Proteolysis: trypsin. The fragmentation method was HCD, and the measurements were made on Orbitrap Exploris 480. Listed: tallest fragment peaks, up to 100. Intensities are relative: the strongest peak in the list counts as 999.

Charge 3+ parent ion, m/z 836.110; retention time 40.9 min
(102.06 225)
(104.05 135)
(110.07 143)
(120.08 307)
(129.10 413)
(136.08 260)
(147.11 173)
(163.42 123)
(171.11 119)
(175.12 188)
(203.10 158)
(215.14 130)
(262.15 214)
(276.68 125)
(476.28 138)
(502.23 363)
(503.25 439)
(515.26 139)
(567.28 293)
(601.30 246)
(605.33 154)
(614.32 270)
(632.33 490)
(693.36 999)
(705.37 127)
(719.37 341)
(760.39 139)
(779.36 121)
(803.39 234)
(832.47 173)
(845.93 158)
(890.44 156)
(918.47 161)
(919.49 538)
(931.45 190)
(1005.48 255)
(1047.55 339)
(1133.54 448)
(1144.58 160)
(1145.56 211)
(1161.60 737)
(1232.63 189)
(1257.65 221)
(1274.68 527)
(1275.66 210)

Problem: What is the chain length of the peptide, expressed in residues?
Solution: It contains 22 residues.

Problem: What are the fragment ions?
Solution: 102.06 [imm E], 120.08 [imm F], 175.12 [y1], 203.10 [b2], 215.14 [internal TL], 262.15 [y2], 476.28 [y4], 502.23 [internal PFEQ], 503.25 [b9^2], 515.26 [y9-H2O^2], 567.28 [b10^2], 601.30 [internal PFEQV], 605.33 [y5], 614.32 [b6-H2O], 632.33 [b6], 719.37 [y6], 832.47 [y7], 919.49 [y8], 1005.48 [b9], 1047.55 [y9], 1133.54 [b10], 1144.58 [y10-NH3], 1161.60 [y10], 1232.63 [b11], 1257.65 [y11-NH3], 1274.68 [y11]

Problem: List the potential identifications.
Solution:
  TTDKSVPFEQVINQSLNETLSR (90%)

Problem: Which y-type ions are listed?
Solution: y1, y2, y4, y5, y6, y7, y8, y9, y10 and y11.

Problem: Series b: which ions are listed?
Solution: b2, b6, b9, b10 and b11.

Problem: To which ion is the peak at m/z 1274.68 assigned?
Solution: For m/z 1274.68, the assignment is y11: the last 11 residues (INQSLNETLSR), charge 1+.

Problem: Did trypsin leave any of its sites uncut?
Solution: Yes: after K4 (1 in all).